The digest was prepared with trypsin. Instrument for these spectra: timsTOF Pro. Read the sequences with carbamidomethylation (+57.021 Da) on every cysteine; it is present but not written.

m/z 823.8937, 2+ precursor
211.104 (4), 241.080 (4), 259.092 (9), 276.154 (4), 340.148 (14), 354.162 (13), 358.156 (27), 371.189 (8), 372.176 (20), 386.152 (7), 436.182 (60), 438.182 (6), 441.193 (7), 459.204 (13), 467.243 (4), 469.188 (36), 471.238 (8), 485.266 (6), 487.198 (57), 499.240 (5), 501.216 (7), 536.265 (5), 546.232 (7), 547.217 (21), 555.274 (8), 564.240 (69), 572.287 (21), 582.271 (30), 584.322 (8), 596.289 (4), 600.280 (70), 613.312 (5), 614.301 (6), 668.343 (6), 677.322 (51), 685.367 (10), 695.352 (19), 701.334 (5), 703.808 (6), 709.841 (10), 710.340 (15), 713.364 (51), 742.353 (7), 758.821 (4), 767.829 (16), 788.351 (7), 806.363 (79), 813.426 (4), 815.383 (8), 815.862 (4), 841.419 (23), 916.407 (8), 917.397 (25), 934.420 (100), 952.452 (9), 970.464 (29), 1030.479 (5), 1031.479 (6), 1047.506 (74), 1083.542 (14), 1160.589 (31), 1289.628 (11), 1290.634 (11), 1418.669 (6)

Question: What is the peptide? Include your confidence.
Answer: EVEELLQEIQCEK - 99%

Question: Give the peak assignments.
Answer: 211.104 b2-H2O, 241.080 int. EE-H2O, 259.092 int. EE, 276.154 y2, 340.148 b3-H2O, 354.162 int. EEL-H2O, 358.156 b3, 371.189 int. LQE, 372.176 int. EEL, 436.182 y3, 459.204 y7-NH3 2+, 469.188 b4-H2O, 471.238 int. VEEL, 487.198 b4, 546.232 y4-H2O, 547.217 y4-NH3, 564.240 y4, 572.287 y9-NH3 2+, 582.271 b5-H2O, 600.280 b5, 677.322 y5, 685.367 a6, 695.352 b6-H2O, 709.841 y11 2+, 710.340 y11 2+ isotope, 713.364 b6, 788.351 y6-H2O, 806.363 y6, 813.426 a7, 815.383 precursor-NH3 2+, 841.419 b7, 916.407 y7-H2O, 917.397 y7-NH3, 934.420 y7, 952.452 b8-H2O, 970.464 b8, 1030.479 y8-NH3, 1031.479 y8-NH3 isotope, 1047.506 y8, 1083.542 b9, 1160.589 y9, 1289.628 y10, 1290.634 y10 isotope, 1418.669 y11

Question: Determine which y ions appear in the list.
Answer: y2, y3, y4, y5, y6, y7, y8, y9, y10 and y11.

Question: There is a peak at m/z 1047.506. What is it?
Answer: You are looking at y8 at m/z 1047.506, which corresponds to the last 8 residues (LQEIQCEK), charge 1+.

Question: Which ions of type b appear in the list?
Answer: b3, b4, b5, b6, b7, b8 and b9.